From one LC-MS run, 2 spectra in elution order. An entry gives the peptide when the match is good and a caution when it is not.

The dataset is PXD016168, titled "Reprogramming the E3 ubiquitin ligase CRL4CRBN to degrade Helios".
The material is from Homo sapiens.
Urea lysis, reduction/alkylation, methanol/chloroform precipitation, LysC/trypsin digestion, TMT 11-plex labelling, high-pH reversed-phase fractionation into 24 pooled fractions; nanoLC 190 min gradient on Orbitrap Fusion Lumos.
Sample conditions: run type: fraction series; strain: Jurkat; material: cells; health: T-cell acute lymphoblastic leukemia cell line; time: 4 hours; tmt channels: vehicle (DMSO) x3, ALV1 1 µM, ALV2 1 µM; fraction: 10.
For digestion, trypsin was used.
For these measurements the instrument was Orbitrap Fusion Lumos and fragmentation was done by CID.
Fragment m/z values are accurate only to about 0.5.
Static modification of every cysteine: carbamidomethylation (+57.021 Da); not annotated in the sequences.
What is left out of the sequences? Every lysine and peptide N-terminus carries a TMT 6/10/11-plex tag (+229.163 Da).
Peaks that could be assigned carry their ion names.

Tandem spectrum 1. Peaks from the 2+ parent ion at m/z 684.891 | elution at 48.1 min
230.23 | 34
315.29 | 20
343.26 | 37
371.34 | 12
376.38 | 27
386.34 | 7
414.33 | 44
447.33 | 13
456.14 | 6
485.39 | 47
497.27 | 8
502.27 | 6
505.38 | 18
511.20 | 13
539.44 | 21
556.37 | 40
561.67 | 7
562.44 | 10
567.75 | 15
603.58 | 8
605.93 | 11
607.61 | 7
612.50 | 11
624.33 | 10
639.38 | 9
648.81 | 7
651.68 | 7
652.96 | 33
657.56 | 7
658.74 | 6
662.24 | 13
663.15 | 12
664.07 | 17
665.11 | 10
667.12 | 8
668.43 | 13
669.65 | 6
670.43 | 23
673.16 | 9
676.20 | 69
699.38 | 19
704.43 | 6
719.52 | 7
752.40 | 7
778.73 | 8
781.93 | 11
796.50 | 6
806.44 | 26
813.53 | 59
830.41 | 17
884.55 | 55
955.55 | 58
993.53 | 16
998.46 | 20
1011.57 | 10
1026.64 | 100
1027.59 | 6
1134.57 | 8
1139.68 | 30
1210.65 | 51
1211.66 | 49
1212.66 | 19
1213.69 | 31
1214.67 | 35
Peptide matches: not identified

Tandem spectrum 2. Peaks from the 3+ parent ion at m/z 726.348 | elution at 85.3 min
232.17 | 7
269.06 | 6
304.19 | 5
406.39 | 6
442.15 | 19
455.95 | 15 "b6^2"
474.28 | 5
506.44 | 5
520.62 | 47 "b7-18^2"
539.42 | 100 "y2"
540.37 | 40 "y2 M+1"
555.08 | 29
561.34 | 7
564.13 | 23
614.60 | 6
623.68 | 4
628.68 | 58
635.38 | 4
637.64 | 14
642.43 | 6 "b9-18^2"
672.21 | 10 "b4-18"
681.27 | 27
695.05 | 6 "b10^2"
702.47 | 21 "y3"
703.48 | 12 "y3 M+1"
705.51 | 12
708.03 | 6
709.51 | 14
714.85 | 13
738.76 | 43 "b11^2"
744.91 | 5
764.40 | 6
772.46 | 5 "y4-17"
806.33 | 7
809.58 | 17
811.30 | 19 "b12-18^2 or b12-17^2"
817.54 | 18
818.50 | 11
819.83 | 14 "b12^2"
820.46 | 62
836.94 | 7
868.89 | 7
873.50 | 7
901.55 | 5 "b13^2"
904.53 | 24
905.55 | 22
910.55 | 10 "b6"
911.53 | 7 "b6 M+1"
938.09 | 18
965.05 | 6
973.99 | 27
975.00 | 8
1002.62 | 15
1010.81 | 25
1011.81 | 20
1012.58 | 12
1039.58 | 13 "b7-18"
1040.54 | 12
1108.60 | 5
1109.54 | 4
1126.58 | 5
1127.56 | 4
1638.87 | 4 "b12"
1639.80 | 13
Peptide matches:
1) MSQNGYFEDSSYYK (confidence 0.45)